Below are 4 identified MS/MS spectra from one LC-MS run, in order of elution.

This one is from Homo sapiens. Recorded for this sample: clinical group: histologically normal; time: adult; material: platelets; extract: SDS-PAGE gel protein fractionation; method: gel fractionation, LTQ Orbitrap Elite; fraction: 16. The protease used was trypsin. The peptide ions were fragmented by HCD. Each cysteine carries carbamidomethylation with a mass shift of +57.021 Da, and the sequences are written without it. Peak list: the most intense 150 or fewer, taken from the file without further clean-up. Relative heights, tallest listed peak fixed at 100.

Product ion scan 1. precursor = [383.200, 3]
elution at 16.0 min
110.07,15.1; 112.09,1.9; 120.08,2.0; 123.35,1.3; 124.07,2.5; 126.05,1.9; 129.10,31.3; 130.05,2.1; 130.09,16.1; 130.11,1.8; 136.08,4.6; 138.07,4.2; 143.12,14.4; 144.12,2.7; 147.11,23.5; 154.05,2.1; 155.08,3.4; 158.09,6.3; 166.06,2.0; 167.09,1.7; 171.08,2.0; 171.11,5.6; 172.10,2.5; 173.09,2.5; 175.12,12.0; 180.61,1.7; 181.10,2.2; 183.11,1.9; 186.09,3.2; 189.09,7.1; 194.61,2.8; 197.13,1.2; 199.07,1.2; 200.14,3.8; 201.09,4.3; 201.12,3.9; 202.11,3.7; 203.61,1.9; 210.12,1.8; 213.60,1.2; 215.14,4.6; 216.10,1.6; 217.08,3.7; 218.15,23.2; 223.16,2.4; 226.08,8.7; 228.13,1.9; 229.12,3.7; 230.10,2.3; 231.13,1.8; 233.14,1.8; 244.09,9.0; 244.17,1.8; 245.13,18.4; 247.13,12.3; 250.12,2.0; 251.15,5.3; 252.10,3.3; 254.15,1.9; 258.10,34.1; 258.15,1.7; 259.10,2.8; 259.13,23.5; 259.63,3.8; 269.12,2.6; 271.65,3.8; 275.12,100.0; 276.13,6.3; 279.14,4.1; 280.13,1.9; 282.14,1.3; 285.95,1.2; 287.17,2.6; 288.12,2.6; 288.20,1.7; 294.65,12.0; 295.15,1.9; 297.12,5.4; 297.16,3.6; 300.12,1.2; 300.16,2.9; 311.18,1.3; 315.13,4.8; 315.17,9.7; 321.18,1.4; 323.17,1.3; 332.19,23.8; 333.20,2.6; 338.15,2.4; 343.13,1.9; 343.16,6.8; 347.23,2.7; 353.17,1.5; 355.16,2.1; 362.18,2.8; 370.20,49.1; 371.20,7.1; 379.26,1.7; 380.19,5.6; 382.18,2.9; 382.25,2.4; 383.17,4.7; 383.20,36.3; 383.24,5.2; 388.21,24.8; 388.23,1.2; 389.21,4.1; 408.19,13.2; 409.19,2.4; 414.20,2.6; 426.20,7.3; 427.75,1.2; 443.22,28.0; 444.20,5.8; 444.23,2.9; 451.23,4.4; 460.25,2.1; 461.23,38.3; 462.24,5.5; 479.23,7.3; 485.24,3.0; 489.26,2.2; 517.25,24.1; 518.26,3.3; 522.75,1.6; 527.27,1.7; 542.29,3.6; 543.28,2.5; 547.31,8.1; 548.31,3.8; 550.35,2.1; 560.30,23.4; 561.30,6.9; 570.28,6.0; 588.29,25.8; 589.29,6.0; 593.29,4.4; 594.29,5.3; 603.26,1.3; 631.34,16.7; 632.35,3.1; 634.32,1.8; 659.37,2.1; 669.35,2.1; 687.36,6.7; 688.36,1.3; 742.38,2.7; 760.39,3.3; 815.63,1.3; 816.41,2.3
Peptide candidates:
  HHLEAVQ[+0.9840]NAK: good
Peak labels: 147.11 [y1], 218.15 [y2], 332.19 [y3], 461.23 [y4], 560.30 [y5], 631.34 [y6], 760.39 [y7], 275.12 [b2], 138.07 [b2^2], 388.21 [b3], 194.61 [b3^2], 517.25 [b4], 259.13 [b4^2], 588.29 [b5], 294.65 [b5^2], 687.36 [b6], 129.10 [y1-H2O], 130.09 [y1-NH3], 200.14 [y2-H2O], 201.12 [y2-NH3], 315.17 [y3-NH3], 443.22 [y4-H2O], 444.20 [y4-NH3], 742.38 [y7-H2O], 370.20 [b3-H2O], 250.12 [b4-H2O^2], 570.28 [b5-H2O], 669.35 [b6-H2O], 247.13 [a2], 489.26 [a4], 143.12 [int. AV-CO], 158.09 [int. NA-CO], 171.11 [int. AV], 173.09 [int. EA-CO], 186.09 [int. NA], 201.09 [int. EA], 216.10 [int. Q[+0.9840]N-CO], 223.16 [int. HL-CO], 229.12 [int. VQ[+0.9840]], 244.09 [int. Q[+0.9840]N], 251.15 [int. HL], 282.14 [int. EAV-H2O], 300.16 [int. EAV], 315.13 [int. Q[+0.9840]NA], 343.16 [int. VQ[+0.9840]N], 362.18 [int. HLE-H2O], 380.19 [int. HLE], 414.20 [int. AVQ[+0.9840]N], 451.23 [int. HLEA], 110.07 [Imm-H], 130.11 [y1-H2O isotope], 144.12 [int. AV-CO isotope], 259.63 [b4^2 isotope], 276.13 [b2 isotope], 295.15 [b5^2 isotope], 333.20 [y3 isotope], 371.20 [b3-H2O isotope], 389.21 [b3 isotope], 444.23 [y4-H2O isotope], 462.24 [y4 isotope], 518.26 [b4 isotope], 561.30 [y5 isotope], 589.29 [b5 isotope], 632.35 [y6 isotope], 688.36 [b6 isotope]

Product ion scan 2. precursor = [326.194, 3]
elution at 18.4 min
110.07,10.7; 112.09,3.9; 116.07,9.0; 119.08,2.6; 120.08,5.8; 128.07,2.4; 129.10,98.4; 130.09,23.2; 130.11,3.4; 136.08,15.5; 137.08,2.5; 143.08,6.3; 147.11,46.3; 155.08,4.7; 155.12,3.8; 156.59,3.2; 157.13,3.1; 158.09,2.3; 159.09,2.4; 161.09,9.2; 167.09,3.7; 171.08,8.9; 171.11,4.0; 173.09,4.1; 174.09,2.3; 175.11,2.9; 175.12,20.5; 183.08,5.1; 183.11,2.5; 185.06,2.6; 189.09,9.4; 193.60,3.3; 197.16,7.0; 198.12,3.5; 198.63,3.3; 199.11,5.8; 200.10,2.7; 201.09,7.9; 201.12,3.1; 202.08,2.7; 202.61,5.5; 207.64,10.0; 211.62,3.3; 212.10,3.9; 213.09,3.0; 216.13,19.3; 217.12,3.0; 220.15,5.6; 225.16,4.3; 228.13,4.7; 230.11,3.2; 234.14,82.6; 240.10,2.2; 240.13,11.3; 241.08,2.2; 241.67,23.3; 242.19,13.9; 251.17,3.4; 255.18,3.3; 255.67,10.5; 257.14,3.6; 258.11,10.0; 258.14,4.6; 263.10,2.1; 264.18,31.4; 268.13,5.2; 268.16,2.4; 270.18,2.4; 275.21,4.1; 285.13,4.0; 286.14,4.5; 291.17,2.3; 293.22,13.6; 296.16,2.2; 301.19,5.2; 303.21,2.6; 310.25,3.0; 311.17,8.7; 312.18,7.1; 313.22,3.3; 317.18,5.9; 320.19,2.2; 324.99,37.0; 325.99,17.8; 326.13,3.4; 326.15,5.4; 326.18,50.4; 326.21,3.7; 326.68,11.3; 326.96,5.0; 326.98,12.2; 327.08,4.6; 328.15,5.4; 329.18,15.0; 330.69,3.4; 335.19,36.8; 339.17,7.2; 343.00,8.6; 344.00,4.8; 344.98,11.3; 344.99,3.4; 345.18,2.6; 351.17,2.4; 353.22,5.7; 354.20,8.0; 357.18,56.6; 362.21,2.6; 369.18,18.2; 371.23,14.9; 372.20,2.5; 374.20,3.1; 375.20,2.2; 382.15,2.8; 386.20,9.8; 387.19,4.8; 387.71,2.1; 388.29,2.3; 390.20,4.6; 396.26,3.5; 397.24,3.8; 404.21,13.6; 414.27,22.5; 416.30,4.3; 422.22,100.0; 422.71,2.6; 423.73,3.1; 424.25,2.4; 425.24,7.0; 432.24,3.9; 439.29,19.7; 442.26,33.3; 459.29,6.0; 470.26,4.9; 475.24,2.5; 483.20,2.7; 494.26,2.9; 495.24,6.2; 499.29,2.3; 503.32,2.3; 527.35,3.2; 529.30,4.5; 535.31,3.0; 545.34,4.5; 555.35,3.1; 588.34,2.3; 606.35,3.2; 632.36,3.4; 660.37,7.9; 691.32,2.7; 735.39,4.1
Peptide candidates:
  LKEAISTSK: firm
Peak labels: 147.11 [y1], 234.14 [y2], 335.19 [y3], 422.22 [y4], 211.62 [y4^2], 535.31 [y5], 606.35 [y6], 735.39 [y7], 432.24 [y8^2], 242.19 [b2], 371.23 [b3], 442.26 [b4], 555.35 [b5], 129.10 [y1-H2O], 130.09 [y1-NH3], 216.13 [y2-H2O], 217.12 [y2-NH3], 317.18 [y3-H2O], 159.09 [y3-H2O^2], 404.21 [y4-H2O], 202.61 [y4-H2O^2], 588.34 [y6-H2O], 423.73 [y8-NH3^2], 225.16 [b2-NH3], 353.22 [b3-H2O], 354.20 [b3-NH3], 424.25 [b4-H2O], 425.24 [b4-NH3], 414.27 [a4], 527.35 [a5], 320.19 [precursor-H2O^3], 311.17 [int. KEA-H2O], 329.18 [int. KEA], 130.11 [y1-H2O isotope]

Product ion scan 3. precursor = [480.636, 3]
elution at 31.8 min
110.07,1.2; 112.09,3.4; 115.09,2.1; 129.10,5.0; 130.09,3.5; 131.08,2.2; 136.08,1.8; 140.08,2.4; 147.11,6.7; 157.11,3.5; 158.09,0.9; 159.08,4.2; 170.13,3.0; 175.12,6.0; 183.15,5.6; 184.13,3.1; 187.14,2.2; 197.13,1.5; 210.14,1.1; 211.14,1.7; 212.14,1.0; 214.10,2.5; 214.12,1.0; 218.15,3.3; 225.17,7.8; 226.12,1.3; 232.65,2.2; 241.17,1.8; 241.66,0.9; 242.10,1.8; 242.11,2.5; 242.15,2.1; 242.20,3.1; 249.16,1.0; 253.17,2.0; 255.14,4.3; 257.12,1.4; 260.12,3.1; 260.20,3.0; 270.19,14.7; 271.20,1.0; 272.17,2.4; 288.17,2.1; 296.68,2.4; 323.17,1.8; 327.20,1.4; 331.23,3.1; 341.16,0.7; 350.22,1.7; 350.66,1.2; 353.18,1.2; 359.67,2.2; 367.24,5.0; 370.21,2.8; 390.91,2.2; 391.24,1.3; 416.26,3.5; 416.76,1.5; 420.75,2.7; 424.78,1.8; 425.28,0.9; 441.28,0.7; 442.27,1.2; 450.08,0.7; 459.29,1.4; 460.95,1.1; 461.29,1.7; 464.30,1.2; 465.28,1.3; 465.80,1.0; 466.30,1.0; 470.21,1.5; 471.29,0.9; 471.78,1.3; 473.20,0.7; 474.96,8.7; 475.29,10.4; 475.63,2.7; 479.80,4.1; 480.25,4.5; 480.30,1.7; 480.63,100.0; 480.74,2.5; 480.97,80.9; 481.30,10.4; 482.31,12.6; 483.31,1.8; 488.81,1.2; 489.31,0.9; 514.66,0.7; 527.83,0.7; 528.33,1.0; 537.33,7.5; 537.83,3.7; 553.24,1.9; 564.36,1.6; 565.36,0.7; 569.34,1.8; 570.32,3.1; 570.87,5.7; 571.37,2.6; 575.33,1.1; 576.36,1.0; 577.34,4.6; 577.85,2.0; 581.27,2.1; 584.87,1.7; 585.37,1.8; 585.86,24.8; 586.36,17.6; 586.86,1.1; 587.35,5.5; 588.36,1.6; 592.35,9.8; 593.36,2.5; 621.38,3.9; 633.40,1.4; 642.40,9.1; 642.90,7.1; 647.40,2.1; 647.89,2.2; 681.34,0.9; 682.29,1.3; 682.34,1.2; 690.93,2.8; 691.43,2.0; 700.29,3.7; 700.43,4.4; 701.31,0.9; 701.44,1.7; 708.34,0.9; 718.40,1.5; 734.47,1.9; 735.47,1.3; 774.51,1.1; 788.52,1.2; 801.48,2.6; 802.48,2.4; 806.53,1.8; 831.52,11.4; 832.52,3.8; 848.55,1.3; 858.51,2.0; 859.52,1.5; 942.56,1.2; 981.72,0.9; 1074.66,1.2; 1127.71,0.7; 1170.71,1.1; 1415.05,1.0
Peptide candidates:
  RLPPQPIRPLPR: firm
Peak labels: 175.12 [y1], 272.17 [y2], 482.31 [y4], 241.66 [y4^2], 424.78 [y7^2], 488.81 [y8^2], 537.33 [y9^2], 1170.71 [y10], 585.86 [y10^2], 390.91 [y10^3], 642.40 [y11^2], 270.19 [b2], 367.24 [b3], 184.13 [b3^2], 464.30 [b4], 232.65 [b4^2], 592.35 [b5], 296.68 [b5^2], 528.33 [b9^2], 584.87 [b10^2], 633.40 [b11^2], 157.11 [y1-H2O], 158.09 [y1-NH3], 255.14 [y2-NH3], 465.28 [y4-NH3], 621.38 [y5-NH3], 734.47 [y6-NH3], 831.52 [y7-NH3], 416.26 [y7-NH3^2], 577.34 [y10-NH3^2], 253.17 [b2-NH3], 350.22 [b3-NH3], 575.33 [b5-NH3], 288.17 [b5-NH3^2], 471.29 [b8-NH3^2], 576.36 [b10-NH3^2], 242.20 [a2], 564.36 [a5], 474.96 [precursor-NH3^3], 480.63 [precursor^3], 183.15 [int. LP-CO], 211.14 [int. LP], 226.12 [int. PQ], 323.17 [int. PPQ], 112.09 [Imm-R-NH3], 271.20 [b2 isotope], 391.24 [y10^3 isotope], 416.76 [y7-NH3^2 isotope], 425.28 [y7^2 isotope], 475.29 [precursor-NH3^3 isotope], 475.63 [precursor-NH3^3 2nd isotope], 480.97 [precursor^3 isotope], 481.30 [precursor^3 2nd isotope], 483.31 [y4 isotope], 489.31 [y8^2 isotope], 537.83 [y9^2 isotope], 577.85 [y10-NH3^2 isotope], 585.37 [b10^2 isotope], 586.36 [y10^2 isotope], 586.86 [y10^2 2nd isotope], 593.36 [b5 isotope], 642.90 [y11^2 isotope], 735.47 [y6-NH3 isotope], 832.52 [y7-NH3 isotope]

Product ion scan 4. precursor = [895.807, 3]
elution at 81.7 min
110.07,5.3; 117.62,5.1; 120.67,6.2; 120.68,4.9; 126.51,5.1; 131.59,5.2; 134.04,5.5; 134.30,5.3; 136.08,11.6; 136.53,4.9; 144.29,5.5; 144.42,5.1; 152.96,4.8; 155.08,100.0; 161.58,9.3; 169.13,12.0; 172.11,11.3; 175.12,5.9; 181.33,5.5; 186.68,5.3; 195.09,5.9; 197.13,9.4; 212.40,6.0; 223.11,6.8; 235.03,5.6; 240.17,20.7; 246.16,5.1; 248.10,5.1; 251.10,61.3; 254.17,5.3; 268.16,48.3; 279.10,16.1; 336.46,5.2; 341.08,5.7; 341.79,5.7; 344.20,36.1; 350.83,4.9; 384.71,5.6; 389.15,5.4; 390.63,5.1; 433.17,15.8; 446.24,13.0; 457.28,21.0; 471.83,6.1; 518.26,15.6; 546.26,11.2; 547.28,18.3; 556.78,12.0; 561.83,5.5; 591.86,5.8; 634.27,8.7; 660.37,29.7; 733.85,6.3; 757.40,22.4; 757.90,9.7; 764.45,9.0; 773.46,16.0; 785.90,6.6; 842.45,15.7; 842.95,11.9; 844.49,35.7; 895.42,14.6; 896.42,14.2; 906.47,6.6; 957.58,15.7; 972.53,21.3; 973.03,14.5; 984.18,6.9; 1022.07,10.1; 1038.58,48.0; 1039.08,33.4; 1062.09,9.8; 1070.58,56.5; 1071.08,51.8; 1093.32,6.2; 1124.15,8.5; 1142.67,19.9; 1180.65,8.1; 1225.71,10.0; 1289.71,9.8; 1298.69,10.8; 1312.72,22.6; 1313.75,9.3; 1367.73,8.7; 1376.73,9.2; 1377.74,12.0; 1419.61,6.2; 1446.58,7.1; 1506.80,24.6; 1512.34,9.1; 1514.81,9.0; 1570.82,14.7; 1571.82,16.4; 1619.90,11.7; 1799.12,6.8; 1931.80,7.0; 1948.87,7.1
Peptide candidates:
  DYPGLPVFLLGHSM[+15.9949]GGAIAILTAAER: firm
Peak labels: 175.12 [y1], 446.24 [y4], 547.28 [y5], 660.37 [y6], 773.46 [y7], 844.49 [y8], 957.58 [y9], 1142.67 [y12], 1289.71 [y13], 1376.73 [y14], 757.40 [y15^2], 1570.82 [y16], 785.90 [y16^2], 842.45 [y17^2], 972.53 [y19^2], 1022.07 [y20^2], 1070.58 [y21^2], 279.10 [b2], 433.17 [b4], 546.26 [b5], 1312.72 [y14-CH4SO], 1506.80 [y16-CH4SO], 1619.90 [y17-CH4SO], 1038.58 [y21-CH4SO^2], 1062.09 [y21-NH3^2], 251.10 [a2], 518.26 [a5], 268.16 [int. PGL], 344.20 [int. PVF], 457.28 [int. LPVF], 110.07 [Imm-H], 136.08 [Imm-Y], 757.90 [y15^2 isotope], 842.95 [y17^2 isotope], 973.03 [y19^2 isotope], 1039.08 [y21-CH4SO^2 isotope], 1071.08 [y21^2 isotope], 1377.74 [y14 isotope], 1571.82 [y16 isotope]